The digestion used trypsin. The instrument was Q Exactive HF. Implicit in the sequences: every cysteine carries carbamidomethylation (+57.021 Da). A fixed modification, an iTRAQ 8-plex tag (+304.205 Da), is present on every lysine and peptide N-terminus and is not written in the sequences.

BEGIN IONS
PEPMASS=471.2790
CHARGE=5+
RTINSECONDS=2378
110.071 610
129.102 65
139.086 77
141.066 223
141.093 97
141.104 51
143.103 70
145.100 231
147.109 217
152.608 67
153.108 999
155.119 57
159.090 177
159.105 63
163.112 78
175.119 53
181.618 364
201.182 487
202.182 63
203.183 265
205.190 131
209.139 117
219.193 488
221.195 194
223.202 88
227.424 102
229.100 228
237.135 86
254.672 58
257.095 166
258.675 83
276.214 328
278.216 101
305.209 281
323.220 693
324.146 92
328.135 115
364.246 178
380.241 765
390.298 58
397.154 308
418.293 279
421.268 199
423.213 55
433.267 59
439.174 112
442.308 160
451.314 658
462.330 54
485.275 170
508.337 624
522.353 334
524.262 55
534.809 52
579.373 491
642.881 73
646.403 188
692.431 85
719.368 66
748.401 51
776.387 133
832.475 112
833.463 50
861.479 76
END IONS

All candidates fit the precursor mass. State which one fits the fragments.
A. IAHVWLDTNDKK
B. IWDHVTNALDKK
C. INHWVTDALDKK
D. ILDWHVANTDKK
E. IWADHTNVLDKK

Candidate D: ILDWHVANTDKK. Count of matched b and y ions: 3 for A, 3 for B, 4 for C, 9 for D and 3 for E.

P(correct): 0.99
Identified fragments:
mz,ion
451.314,y1
110.071,imm. H
305.209,whole tag
418.293,b1
646.403,b3
159.090,imm. W
485.275,b5^2
442.308,y2^2
832.475,b4
692.431,y7^2
642.881,y6^2
390.298,a1
423.213,int(WHV)
534.809,b6^2